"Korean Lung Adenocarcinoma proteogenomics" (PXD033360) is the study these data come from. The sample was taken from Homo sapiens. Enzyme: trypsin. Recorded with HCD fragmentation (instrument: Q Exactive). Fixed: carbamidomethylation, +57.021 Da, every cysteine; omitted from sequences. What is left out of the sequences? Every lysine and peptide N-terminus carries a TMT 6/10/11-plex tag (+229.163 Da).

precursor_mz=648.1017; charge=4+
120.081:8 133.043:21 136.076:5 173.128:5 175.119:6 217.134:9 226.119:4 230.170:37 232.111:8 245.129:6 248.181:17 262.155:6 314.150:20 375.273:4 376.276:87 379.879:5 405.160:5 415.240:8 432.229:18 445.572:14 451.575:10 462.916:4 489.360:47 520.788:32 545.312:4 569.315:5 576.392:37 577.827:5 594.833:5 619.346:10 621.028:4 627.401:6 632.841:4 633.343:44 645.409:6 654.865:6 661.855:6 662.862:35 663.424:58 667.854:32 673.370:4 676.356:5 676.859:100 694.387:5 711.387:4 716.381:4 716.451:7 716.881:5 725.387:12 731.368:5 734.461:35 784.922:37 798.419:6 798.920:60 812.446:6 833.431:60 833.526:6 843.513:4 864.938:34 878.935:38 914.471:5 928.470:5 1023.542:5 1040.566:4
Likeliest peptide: SDLQRPNPQSPFCVASSLK 99%
Monoisotopic mass: 2588.3787 Da; Share of listed intensity explained: 73%; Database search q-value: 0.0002; From protein: Mucin-13 (MUC13, Q9H3R2); Taxon: Homo sapiens; Observed mass: 2588.378 Da; Stretches of unproven order: S1-D2, P6-N7
Identified fragments: imm. F 120.081; imm. C(cam) 133.043; internal PF-CO 217.134; internal PQ 226.119; intact tag 230.170; internal PF 245.129; y1+ 376.276; internal PFC 405.160; b5++ 415.240; b2+ 432.229; y2+ 489.360; b7++ 520.788; b3+ 545.312; b8++ 569.315; y3+ 576.392; y9++ 619.346; b9++ 633.343; y4-H2O+ 645.409; y10++ 662.862; y4+ 663.424; b10-H2O++ 667.854; b4+ 673.370; b10++ 676.859; b11-H2O++ 716.381; y5-H2O+ 716.451; b11-H2O++ isotope 716.881; b11++ 725.387; y5+ 734.461; b12++ 798.920; b5-NH3+ 812.446; y6+ 833.526; b13++ 878.935; b14++ 928.470; b7-NH3+ 1023.542; b7+ 1040.566